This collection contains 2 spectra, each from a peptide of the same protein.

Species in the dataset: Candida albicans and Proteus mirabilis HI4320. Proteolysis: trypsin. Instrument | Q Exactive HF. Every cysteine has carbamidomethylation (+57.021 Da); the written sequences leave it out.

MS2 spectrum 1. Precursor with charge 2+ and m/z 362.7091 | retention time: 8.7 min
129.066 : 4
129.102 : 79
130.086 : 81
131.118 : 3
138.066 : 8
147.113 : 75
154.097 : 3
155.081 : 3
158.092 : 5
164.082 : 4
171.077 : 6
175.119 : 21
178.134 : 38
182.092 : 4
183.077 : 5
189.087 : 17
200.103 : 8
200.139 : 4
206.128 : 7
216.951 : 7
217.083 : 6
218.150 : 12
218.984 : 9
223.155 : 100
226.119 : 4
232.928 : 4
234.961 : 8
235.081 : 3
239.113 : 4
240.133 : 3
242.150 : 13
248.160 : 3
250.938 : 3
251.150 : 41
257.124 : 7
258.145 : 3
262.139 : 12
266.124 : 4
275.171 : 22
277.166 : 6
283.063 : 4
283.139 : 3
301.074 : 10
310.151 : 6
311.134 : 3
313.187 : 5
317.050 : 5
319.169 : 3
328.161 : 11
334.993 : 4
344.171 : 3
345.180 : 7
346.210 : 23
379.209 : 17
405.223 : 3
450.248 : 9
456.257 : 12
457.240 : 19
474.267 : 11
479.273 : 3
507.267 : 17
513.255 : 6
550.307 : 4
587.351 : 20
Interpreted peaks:
internal AG 129.07
y1-H2O 129.10
y1-NH3 130.09
y1 147.11
internal QA 200.10
y2-H2O 200.14
y2 218.15
a2 223.16
internal IQ 242.15
b2 251.15
internal QAG 257.12
y3-NH3 258.15
y3 275.17
internal IQA 313.19
internal QAGA 328.16
y4 346.21
b3 379.21
b4 450.25
y5-NH3 457.24
y5 474.27
a5 479.27
b5 507.27
y6 587.35
Top hit: HIQAGAK (confidence 0.99)

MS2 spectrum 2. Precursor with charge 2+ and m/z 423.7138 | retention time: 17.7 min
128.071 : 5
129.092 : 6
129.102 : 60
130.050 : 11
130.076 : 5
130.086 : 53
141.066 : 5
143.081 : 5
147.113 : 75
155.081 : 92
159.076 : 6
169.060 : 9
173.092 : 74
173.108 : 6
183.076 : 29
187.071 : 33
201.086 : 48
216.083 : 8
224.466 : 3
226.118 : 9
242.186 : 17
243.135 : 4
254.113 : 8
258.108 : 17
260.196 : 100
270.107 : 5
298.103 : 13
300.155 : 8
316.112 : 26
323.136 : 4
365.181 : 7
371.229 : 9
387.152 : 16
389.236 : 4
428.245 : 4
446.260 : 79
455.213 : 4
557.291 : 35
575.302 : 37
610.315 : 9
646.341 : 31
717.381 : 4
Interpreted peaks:
y1-H2O 129.10
y1-NH3 130.09
internal AA 143.08
y1 147.11
internal EG-CO 159.08
internal EG-H2O 169.06
a2 173.09
b2-H2O 183.08
internal EG 187.07
b2 201.09
y2-H2O 242.19
internal EL 243.14
b3-H2O 254.11
internal AEG 258.11
y2 260.20
internal EGE-H2O 298.10
internal GEL 300.16
internal EGE 316.11
y3-H2O 371.23
internal AEGE 387.15
y3 389.24
y4-H2O 428.25
y4 446.26
y5-H2O 557.29
y5 575.30
y6 646.34
y7 717.38
Top hit: EAAEGELK (confidence 0.99)

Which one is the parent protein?
Glyceraldehyde-3-phosphate dehydrogenase (gapA, B4EXT7, Proteus mirabilis).

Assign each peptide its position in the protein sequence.
HIQAGAK (109-115), EAAEGELK (262-269).

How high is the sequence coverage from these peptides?
Out of 331 residues, 15; that is 5%.